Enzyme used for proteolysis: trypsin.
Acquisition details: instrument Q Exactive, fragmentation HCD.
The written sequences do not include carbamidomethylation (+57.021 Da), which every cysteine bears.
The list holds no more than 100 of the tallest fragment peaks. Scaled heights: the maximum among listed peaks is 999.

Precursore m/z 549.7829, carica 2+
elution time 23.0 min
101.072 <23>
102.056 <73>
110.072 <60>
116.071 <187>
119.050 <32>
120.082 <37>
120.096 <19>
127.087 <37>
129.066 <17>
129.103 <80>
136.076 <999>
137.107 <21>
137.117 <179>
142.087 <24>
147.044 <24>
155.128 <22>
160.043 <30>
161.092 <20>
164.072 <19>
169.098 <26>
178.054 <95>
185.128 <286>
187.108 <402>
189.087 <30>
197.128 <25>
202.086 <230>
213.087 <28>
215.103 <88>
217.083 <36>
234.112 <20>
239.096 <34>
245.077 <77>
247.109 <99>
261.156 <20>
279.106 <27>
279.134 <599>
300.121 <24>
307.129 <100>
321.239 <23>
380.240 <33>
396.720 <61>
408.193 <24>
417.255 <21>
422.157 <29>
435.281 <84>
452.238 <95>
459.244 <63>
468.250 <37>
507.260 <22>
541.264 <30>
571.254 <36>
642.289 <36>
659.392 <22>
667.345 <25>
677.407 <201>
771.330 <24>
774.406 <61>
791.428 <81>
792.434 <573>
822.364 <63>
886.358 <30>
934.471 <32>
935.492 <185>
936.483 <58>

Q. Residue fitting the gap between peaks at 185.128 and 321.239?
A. The interval measures 136.111 and matches lysine (K) with a heavy SILAC label, residue mass 136.109.

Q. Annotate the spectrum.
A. 185.128: y1 +R(+10), 321.239: y2 +K(+8), 435.281: y3 +N, 677.407: y5 +EI, 935.492: y7 +EE, 468.250: y7²⁺, 422.157: b3 +YEE, 659.392: y5-H2O, 459.244: y7-H2O²⁺, 541.264: precursor-NH3²⁺, 102.056: imm(E), 136.076: imm(Y)

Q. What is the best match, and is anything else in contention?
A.
  YEEEINK(+8)R(+10), near certain, 99%